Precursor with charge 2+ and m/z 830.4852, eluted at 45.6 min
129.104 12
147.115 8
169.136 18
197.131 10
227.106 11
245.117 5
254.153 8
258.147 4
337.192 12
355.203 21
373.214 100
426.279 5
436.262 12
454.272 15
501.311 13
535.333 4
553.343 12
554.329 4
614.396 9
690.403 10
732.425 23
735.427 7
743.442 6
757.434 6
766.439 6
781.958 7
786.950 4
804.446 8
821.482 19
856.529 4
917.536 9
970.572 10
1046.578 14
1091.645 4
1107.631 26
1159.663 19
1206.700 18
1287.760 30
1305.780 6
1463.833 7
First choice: PVGTVVHNIELKPEK, probability 99%
PTMs: none | Theoretical neutral mass: 1658.9356 Da | Error: +12.2 ppm | Matched intensity: 94% | Bond coverage: 13 of 14 | Source protein: Large ribosomal subunit protein uL2 (rplB, A0A1D2JV97) | Observed mass: 1658.956 Da | Termini: one end was not made by the enzyme | Order not shown by the fragments: P13-E14
Fragment ions: 129.104 y1-H2O | 147.115 y1 | 169.136 a2 | 197.131 b2 | 227.106 int(PE) | 254.153 b3 | 258.147 y2-H2O | 337.192 b4-H2O | 355.203 b4 | 373.214 y3 | 426.279 a5 | 436.262 b5-H2O | 454.272 b5 | 501.311 y4 | 535.333 b6-H2O | 553.343 b6 | 614.396 y5 | 690.403 b7 | 732.425 y13++ | 743.442 y6 | 757.434 b14++ | 781.958 y14++ | 804.446 b8 | 821.482 p-H2O++ | 856.529 y7 | 917.536 b9 | 970.572 y8 | 1046.578 b10 | 1107.631 y9 | 1159.663 b11 | 1206.700 y10 | 1287.760 b12 | 1305.780 y11 | 1463.833 y13

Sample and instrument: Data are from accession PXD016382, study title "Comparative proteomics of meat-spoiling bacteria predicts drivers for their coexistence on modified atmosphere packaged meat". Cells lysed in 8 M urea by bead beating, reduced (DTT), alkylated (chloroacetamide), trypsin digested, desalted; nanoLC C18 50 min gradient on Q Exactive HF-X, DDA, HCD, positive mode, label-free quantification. Sample details: material: bacterial cells; medium: meat simulation medium; time: exponential growth phase. Digestion enzyme: trypsin. Precursors were fragmented using HCD; instrument: Q Exactive HF-X.